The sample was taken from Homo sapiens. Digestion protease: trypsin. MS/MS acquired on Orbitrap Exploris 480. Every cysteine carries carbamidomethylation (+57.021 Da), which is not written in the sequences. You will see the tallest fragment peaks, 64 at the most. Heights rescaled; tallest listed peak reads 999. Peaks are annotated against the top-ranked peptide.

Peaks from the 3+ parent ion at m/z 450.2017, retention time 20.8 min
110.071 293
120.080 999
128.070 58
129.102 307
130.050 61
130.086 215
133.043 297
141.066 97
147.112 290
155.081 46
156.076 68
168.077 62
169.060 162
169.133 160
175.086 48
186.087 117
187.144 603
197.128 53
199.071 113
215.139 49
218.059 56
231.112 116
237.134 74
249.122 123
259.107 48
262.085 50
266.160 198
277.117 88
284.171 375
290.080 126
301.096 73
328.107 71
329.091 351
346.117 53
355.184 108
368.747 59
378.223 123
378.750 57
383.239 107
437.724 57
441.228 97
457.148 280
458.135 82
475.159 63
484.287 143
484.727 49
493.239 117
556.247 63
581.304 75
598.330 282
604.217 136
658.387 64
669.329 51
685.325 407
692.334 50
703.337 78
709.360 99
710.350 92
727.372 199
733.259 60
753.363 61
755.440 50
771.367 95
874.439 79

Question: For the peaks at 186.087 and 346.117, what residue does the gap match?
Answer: Here the gap is 160.030, a match for cysteine (C) with carbamidomethylation with its residue mass of 160.031.

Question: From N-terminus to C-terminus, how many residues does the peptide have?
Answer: The peptide is 11 residues long.

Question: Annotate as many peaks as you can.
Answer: imm(H) 110.071 | imm(F) 120.080 | y1-H2O 129.102 | y1-NH3 130.086 | imm(C(cam)) 133.043 | y1 147.112 | b2-H2O 168.077 | b2-NH3 169.060 | b2 186.087 | int GC 218.059 | int VH 237.134 | int EF-CO 249.122 | int EF-H2O 259.107 | int CE-CO 262.085 | y2-H2O 266.160 | int EF 277.117 | y2 284.171 | int CE 290.080 | b3-H2O 328.107 | b3-NH3 329.091 | b3 346.117 | y6-H2O^2 355.184 | y3 383.239 | y7^2 437.724 | b4-H2O 457.148 | b4-NH3 458.135 | b4 475.159 | y4 484.287 | y8-H2O^2 493.239 | y5-NH3 581.304 | y5 598.330 | b5-H2O 604.217 | y6-H2O 709.360 | y6-NH3 710.350 | y6 727.372 | b6-H2O 733.259 | y7 874.439

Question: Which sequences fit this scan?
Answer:
1. QGCEFENTVHK (confident, 99%)

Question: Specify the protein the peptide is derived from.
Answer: C-X-C chemokine receptor type 4 (CXCR4, P61073), residues 272 to 282.